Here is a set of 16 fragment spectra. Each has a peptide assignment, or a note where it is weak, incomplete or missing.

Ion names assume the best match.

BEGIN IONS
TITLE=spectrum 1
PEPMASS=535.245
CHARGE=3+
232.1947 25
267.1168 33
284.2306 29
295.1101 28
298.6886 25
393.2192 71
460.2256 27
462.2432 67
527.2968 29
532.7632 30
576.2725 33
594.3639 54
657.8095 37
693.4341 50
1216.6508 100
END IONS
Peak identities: 393.2192 y3 | 532.7632 y8 2+ | 576.2725 y9 2+ | 657.8095 y10 2+ | 462.2432 y4-H3PO4 | 594.3639 y5-H3PO4 | 693.4341 y6-H3PO4 | 527.2968 y9-H3PO4 2+ | 1216.6508 y10-H3PO4 | 232.1947 int(VK(+4)) | 267.1168 int(MY-CO) | 295.1101 int(MY)
ID: GTMYSSWVK(+4)S(ph)PDR(+6) 90%
Cleavages seen: 4 of 12

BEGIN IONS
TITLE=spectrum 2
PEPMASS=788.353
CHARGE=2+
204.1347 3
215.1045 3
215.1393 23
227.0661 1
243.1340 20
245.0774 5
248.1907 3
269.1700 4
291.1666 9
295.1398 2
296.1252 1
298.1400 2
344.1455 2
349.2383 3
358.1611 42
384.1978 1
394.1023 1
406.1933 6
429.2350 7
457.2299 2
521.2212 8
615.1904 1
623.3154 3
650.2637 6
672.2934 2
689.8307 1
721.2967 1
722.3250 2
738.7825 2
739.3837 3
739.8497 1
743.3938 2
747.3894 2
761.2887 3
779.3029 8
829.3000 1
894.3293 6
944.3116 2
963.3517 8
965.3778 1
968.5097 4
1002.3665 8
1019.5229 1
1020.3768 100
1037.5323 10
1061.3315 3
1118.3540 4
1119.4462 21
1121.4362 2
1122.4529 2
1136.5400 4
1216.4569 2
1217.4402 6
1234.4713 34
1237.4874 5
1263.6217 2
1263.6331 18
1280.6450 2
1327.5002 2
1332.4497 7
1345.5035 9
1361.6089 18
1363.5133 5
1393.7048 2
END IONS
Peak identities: 248.1907 y2 | 349.2383 y3 | 743.3938 y7 | 968.5097 y9 | 1361.6089 y12 | 215.1045 b2 | 1037.5323 y10-H3PO4 | 1263.6217 y12-H3PO4 | 672.2934 y12-H2O 2+ | 722.3250 y13-NH3 2+
ID: DVPES(ph)PQHAADTPK(+4) 50%

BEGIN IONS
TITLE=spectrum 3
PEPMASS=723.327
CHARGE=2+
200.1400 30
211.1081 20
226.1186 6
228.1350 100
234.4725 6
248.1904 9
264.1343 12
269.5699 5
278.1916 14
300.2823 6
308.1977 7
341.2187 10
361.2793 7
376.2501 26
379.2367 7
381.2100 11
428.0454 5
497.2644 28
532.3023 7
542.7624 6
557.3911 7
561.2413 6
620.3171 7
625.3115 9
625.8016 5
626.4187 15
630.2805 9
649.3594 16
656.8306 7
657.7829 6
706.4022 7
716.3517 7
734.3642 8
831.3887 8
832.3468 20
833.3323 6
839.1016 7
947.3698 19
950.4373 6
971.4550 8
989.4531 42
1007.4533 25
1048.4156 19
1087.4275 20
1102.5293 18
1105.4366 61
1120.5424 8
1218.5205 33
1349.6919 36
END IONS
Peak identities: 376.2501 y3 | 630.2805 y5 | 832.3468 y7 | 947.3698 y8 | 1048.4156 y9 | 1105.4366 y10 | 1218.5205 y11 | 228.1350 b2 | 341.2187 b3 | 532.3023 y5-H3PO4 | 734.3642 y7-H3PO4 | 950.4373 y9-H3PO4 | 1007.4533 y10-H3PO4 | 1087.4275 y10-H2O | 1120.5424 y11-H3PO4 | 657.7829 y12-H2O 2+ | 211.1081 b2-NH3 | 381.2100 b4-NH3 | 200.1400 a2 | 226.1186 int(PQ)
ID: LNLGTDSDSS(ph)PQK(+4) 75% / LNLGTDSDS(ph)SPQK(+4) 25%
Localization is not certain.

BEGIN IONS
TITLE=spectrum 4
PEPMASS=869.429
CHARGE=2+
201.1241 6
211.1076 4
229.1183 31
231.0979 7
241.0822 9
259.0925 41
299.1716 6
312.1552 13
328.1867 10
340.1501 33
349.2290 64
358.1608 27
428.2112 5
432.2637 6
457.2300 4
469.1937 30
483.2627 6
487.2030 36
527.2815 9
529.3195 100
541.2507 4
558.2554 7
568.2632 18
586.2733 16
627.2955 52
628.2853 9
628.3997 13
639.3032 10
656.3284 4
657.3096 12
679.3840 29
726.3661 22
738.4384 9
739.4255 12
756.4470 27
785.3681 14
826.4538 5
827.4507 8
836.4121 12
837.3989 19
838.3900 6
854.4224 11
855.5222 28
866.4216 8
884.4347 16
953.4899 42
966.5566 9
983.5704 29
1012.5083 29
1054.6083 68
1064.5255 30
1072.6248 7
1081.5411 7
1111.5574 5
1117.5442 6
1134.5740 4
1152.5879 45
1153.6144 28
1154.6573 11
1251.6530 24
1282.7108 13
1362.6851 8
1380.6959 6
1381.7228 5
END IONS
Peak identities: 349.2290 y3 | 627.2955 y5 | 726.3661 y6 | 854.4224 y7 | 953.4899 y8 | 1081.5411 y9 | 1152.5879 y10 | 1251.6530 y11 | 1380.6959 y12 | 259.0925 b2 | 358.1608 b3 | 487.2030 b4 | 586.2733 b5 | 657.3096 b6 | 785.3681 b7 | 884.4347 b8 | 1111.5574 b10 | 432.2637 y4-H3PO4 | 529.3195 y5-H3PO4 | 756.4470 y7-H3PO4 | 836.4121 y7-H2O | 837.3989 y7-NH3 | 855.5222 y8-H3PO4 | 983.5704 y9-H3PO4 | 1064.5255 y9-NH3 | 1054.6083 y10-H3PO4 | 1134.5740 y10-H2O | 1282.7108 y12-H3PO4 | 1362.6851 y12-H2O | 241.0822 b2-H2O | 340.1501 b3-H2O | 469.1937 b4-H2O | 568.2632 b5-H2O | 639.3032 b6-H2O | 866.4216 b8-H2O | 231.0979 a2 | 201.1241 int(EV-CO) | 211.1076 int(EV-H2O) | 229.1183 int(EV) | 299.1716 int(VAQ) | 328.1867 int(VEV) | 428.2112 int(EVAQ) | 457.2300 int(EVEV)
ID: EEVEVAQVQVPT(ph)PAR(+6) 99%
Cleavages seen: 10 of 14; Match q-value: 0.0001

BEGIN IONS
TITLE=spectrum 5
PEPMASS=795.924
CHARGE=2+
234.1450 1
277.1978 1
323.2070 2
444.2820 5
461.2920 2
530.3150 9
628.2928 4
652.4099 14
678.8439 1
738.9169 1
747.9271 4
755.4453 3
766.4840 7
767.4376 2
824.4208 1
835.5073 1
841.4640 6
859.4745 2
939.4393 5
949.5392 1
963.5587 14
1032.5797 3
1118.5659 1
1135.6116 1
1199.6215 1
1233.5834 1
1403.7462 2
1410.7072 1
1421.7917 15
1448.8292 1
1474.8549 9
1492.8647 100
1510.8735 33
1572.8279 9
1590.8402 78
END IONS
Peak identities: 652.4099 y6 | 767.4376 y7 | 963.5587 y9 | 461.2920 b4 | 628.2928 b5 | 824.4208 b7 | 939.4393 b8 | 1410.7072 b13 | 277.1978 y2-NH3 | 1032.5797 y10-H3PO4 | 530.3150 b5-H3PO4 | 841.4640 b8-H3PO4 | 1590.8402 precursor
ID: VAQR(+6)S(ph)PVDSGTILR(+6) 90%
Cleavages seen: 5 of 13; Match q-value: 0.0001

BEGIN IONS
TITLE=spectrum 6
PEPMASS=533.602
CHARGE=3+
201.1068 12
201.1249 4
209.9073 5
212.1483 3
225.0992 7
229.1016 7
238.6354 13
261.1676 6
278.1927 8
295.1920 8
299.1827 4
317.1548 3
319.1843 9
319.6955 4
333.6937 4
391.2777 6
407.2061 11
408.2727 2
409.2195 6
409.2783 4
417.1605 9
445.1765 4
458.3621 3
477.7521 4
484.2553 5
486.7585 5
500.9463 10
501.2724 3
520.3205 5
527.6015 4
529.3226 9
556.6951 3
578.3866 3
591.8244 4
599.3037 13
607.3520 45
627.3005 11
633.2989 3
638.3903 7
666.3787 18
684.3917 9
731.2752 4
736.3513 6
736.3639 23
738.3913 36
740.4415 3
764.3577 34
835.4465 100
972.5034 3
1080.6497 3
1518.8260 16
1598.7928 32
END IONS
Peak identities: 278.1927 y2 | 391.2777 y3 | 520.3205 y4 | 607.3520 y5 | 738.3913 y6 | 835.4465 y7 | 972.5034 y8 | 486.7585 y8 2+ | 591.8244 y10 2+ | 417.1605 b3 | 627.3005 b5 | 764.3577 b6 | 261.1676 y2-NH3 | 409.2195 y7-H2O 2+ | 477.7521 y8-H2O 2+ | 319.1843 b3-H3PO4 | 529.3226 b5-H3PO4 | 666.3787 b6-H3PO4 | 333.6937 b6-H3PO4 2+ | 599.3037 a5 | 736.3639 a6 | 500.9463 precursor-H3PO4 3+ | 527.6015 precursor-H2O 3+ | 1598.7928 precursor | 201.1068 int(PM-CO) | 229.1016 int(PM) | 445.1765 int(PMSE)
ID: SR(+6)S(ph)PLHPMSEIPR(+6) 75% / S(ph)R(+6)SPLHPMSEIPR(+6) 25%
Localization is not certain.

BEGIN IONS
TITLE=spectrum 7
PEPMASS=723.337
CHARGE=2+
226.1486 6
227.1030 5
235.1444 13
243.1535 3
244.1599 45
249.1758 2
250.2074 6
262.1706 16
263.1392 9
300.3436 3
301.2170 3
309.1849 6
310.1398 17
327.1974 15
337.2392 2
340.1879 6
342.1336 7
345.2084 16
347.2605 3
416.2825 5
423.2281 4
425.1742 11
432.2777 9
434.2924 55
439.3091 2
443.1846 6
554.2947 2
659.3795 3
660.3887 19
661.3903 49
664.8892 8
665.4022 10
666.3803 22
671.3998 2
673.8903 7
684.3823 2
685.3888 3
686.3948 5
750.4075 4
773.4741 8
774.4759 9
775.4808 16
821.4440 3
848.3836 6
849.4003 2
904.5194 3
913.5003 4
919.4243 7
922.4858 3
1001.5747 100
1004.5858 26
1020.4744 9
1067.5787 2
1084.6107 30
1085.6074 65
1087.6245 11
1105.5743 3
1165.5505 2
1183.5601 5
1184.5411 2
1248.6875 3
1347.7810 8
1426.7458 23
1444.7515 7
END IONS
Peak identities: 250.2074 y2 | 347.2605 y3 | 848.3836 y7 | 919.4243 y8 | 1020.4744 y9 | 263.1392 b2 | 416.2825 y4-H3PO4 | 750.4075 y7-H3PO4 | 821.4440 y8-H3PO4 | 235.1444 a2
ID: VYYTAGYNS(ph)PVK(+4) 70%

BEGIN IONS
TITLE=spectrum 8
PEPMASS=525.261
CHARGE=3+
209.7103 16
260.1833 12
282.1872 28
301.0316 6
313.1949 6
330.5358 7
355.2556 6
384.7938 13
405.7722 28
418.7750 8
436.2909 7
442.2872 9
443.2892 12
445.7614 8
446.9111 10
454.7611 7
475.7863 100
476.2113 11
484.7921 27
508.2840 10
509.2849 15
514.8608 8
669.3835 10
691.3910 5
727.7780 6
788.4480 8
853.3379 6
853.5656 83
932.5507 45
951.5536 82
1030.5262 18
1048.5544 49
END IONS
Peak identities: -
ID: unknown

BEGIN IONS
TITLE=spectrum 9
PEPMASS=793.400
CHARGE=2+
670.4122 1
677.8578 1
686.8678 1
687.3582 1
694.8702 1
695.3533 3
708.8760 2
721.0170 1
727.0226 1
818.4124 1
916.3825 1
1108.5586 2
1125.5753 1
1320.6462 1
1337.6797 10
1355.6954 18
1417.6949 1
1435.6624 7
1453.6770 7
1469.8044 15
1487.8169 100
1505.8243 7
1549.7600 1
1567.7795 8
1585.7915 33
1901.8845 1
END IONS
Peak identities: 670.4122 y5 | 916.3825 b7 | 1320.6462 b10 | 1435.6624 b11 | 1125.5753 y9-H3PO4 | 694.8702 y11-H3PO4 2+ | 818.4124 b7-H3PO4 | 1337.6797 b11-H3PO4 | 1585.7915 precursor
ID: VTR(+6)S(ph)QEELR(+6)EDK(+4) 75% / VT(ph)R(+6)SQEELR(+6)EDK(+4) 15%
Localization is not certain.

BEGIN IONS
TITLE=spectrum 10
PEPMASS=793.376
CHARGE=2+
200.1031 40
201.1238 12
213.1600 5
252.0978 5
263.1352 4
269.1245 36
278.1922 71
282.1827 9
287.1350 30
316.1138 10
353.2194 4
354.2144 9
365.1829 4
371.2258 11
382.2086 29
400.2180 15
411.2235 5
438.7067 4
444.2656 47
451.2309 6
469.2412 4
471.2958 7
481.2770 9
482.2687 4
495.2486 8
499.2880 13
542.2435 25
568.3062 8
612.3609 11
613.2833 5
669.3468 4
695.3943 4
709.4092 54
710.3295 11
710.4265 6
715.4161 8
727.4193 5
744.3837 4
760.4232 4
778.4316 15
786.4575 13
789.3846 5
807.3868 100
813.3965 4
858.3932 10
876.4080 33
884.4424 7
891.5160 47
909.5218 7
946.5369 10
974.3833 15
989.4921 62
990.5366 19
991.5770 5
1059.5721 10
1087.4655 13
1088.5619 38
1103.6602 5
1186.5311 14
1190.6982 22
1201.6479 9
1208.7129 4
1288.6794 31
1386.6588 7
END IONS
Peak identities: 278.1922 y2 | 542.2435 y4 | 613.2833 y5 | 710.3295 y6 | 807.3868 y7 | 974.3833 y8 | 1087.4655 y9 | 1186.5311 y10 | 1386.6588 y12 | 200.1031 b2 | 287.1350 b3 | 400.2180 b4 | 499.2880 b5 | 444.2656 y4-H3PO4 | 709.4092 y7-H3PO4 | 789.3846 y7-H2O | 438.7067 y8-H3PO4 2+ | 989.4921 y9-H3PO4 | 495.2486 y9-H3PO4 2+ | 1088.5619 y10-H3PO4 | 1201.6479 y11-H3PO4 | 1288.6794 y12-H3PO4 | 269.1245 b3-H2O | 382.2086 b4-H2O | 481.2770 b5-H2O | 482.2687 b5-NH3 | 946.5369 b10-H3PO4 | 471.2958 a5 | 744.3837 precursor-H3PO4 2+ | 201.1238 int(SL) | 213.1600 int(LV)
ID: AQSLVIS(ph)PPAPS(ph)PR(+6) 99%
Cleavages seen: 10 of 13; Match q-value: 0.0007

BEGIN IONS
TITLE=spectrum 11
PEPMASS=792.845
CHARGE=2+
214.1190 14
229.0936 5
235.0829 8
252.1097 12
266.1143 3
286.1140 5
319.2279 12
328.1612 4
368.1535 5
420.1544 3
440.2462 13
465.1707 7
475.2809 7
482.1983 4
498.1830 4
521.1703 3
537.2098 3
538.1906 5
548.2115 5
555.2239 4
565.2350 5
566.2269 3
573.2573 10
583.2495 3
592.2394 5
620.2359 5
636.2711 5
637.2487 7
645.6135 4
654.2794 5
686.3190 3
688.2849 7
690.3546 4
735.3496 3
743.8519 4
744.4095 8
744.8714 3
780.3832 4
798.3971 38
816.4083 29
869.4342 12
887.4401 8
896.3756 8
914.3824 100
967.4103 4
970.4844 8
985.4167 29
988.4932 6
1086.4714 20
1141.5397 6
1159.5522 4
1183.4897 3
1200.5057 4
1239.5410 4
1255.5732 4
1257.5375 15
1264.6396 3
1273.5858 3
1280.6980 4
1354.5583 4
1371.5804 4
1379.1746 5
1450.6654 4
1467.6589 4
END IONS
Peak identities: 319.2279 y3 | 573.2573 y5 | 688.2849 y6 | 914.3824 y8 | 985.4167 y9 | 1086.4714 y10 | 1200.5057 y11 | 1257.5375 y12 | 1371.5804 y13 | 214.1190 b2 | 328.1612 b3 | 475.2809 y5-H3PO4 | 816.4083 y8-H3PO4 | 896.3756 y8-H2O | 887.4401 y9-H3PO4 | 967.4103 y9-H2O | 988.4932 y10-H3PO4 | 1183.4897 y11-NH3 | 592.2394 y11-NH3 2+ | 1159.5522 y12-H3PO4 | 1273.5858 y13-H3PO4 | 1354.5583 y13-NH3 | 368.1535 b4-NH3 | 482.1983 b5-NH3 | 583.2495 b6-NH3 | 654.2794 b7-NH3 | 743.8519 precursor-H3PO4 2+ | 229.0936 int(NN) | 286.1140 int(NNG)
ID: VNNGNTAPEDSS(ph)PAK(+4) 80% / VNNGNTAPEDS(ph)SPAK(+4) 20%
Localization is not certain.

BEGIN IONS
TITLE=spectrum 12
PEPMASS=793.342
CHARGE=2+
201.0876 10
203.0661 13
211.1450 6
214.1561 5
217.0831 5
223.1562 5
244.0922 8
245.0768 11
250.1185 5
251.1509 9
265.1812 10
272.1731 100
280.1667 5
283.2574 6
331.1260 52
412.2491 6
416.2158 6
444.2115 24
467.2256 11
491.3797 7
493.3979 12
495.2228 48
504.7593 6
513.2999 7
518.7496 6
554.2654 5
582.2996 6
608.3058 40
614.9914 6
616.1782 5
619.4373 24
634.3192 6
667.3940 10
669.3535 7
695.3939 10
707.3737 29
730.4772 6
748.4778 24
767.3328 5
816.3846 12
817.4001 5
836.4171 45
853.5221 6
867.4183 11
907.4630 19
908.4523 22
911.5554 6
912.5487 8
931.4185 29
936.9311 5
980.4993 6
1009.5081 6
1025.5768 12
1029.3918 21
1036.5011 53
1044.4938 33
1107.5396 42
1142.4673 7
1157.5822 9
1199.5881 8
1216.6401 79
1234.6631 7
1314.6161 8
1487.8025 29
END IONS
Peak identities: 265.1812 y2 | 412.2491 y3 | 513.2999 y4 | 767.3328 y6 | 1029.3918 y8 | 1142.4673 y9 | 203.0661 b2 | 331.1260 b3 | 444.2115 b4 | 669.3535 y6-H3PO4 | 816.3846 y7-H3PO4 | 931.4185 y8-H3PO4 | 1044.4938 y9-H3PO4 | 1157.5822 y10-H3PO4 | 416.2158 a4
ID: SDQLLDM(ox)S(ph)STFNK(+4) 60% / SDQLLDM(ox)SS(ph)TFNK(+4) 35%
Localization is not certain.

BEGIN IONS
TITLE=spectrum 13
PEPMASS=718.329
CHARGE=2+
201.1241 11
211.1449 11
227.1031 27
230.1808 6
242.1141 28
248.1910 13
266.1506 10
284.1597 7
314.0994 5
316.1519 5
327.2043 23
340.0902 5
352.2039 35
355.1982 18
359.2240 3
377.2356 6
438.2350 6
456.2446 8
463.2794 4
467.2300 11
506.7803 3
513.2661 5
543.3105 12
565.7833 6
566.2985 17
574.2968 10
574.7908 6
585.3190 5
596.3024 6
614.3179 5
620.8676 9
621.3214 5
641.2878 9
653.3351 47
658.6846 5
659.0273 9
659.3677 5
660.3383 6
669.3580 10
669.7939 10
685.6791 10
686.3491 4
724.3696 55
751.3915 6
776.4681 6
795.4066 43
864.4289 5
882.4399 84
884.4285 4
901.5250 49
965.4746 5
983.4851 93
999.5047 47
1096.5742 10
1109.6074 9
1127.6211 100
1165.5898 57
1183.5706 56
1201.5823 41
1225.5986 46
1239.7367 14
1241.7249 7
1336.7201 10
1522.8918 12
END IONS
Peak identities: 352.2039 y3 | 467.2300 y4 | 566.2985 y5 | 653.3351 y6 | 724.3696 y7 | 795.4066 y8 | 882.4399 y9 | 983.4851 y10 | 1096.5742 y11 | 340.0902 b3 | 864.4289 y9-H2O | 965.4746 y10-H2O | 1165.5898 y12-H3PO4 | 242.1141 b3-H3PO4 | 355.1982 b4-H3PO4 | 456.2446 b5-H3PO4 | 614.3179 b7-H3PO4
ID: TAS(ph)LTSAASVDGNR(+6) 85% / T(ph)ASLTSAASVDGNR(+6) 15%
Localization is not certain.
Cleavages seen: 9 of 13; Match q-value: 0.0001

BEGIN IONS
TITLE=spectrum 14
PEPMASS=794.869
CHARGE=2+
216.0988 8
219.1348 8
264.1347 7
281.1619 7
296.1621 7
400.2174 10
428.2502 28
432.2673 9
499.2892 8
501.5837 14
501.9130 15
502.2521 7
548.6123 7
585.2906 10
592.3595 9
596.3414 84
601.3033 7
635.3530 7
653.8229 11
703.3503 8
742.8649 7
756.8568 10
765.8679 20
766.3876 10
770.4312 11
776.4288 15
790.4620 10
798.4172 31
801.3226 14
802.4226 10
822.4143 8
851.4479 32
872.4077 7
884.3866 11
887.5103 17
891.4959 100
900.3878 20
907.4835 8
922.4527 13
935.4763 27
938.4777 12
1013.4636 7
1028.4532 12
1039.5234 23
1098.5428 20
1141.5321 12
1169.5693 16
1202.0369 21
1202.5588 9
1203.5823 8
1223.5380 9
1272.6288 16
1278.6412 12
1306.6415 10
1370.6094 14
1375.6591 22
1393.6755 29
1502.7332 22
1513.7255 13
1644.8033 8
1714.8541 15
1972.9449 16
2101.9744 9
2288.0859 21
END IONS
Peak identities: 596.3414 y5 | 428.2502 b5 | 851.4479 y8-H3PO4 | 1028.4532 y9-H2O
ID: AVGSLDPS(ph)ADLSSQR(+6) 55%

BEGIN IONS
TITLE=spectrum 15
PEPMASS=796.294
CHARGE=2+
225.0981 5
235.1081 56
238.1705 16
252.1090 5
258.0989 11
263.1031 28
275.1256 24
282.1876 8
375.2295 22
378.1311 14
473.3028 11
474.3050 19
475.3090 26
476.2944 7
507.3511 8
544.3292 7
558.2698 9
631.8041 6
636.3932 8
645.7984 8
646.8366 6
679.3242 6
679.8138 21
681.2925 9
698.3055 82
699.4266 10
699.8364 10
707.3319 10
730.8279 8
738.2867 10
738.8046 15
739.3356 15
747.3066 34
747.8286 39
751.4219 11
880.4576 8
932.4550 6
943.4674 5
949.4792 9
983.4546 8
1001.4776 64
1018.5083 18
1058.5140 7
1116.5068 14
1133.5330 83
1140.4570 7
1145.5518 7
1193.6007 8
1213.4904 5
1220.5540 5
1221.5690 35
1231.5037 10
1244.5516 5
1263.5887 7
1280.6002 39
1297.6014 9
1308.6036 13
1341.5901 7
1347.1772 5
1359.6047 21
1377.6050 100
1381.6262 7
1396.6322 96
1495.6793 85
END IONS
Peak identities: 238.1705 y2 | 375.2295 y3 | 507.3511 y4 | 636.3932 y5 | 751.4219 y6 | 880.4576 y7 | 263.1031 b2 | 378.1311 b3 | 949.4792 y8-H3PO4 | 1231.5037 y10-H3PO4 | 235.1081 a2 | 747.3066 precursor-H3PO4 2+
ID: DFDS(ph)S(ph)EDEK(+4)HSK(+4) 98%
Cleavages seen: 8 of 11; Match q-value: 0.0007

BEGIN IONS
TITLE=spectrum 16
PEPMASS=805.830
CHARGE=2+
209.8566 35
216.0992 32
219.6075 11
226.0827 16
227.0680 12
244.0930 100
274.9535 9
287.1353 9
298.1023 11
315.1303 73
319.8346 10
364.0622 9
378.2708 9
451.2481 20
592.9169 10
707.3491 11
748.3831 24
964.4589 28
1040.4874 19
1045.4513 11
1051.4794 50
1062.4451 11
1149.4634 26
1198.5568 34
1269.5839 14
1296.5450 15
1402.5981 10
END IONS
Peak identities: 451.2481 y4 | 1062.4451 y9 | 1149.4634 y10 | 1296.5450 y11 | 244.0930 b2 | 315.1303 b3 | 748.3831 y7-H3PO4 | 964.4589 y9-H3PO4 | 1051.4794 y10-H3PO4 | 1198.5568 y11-H3PO4 | 1269.5839 y12-H3PO4 | 226.0827 b2-H2O | 227.0680 b2-NH3 | 298.1023 b3-NH3 | 216.0992 a2 | 287.1353 a3
ID: NEAFSSEDS(ph)LGENK(+4) 80% / NEAFSS(ph)EDSLGENK(+4) 10%
Localization is not certain.

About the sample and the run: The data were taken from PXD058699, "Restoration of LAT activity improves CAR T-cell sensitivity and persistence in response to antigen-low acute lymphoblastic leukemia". The specimen is from Homo sapiens. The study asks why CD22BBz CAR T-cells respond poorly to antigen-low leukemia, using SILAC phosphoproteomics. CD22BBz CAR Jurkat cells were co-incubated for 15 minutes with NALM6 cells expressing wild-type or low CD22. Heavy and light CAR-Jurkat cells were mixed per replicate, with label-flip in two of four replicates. Protease for the digest: trypsin. Data acquired on Q Exactive HF-X. Multiply charged fragments may be listed at their singly charged m/z, since the data were charge-deconvoluted.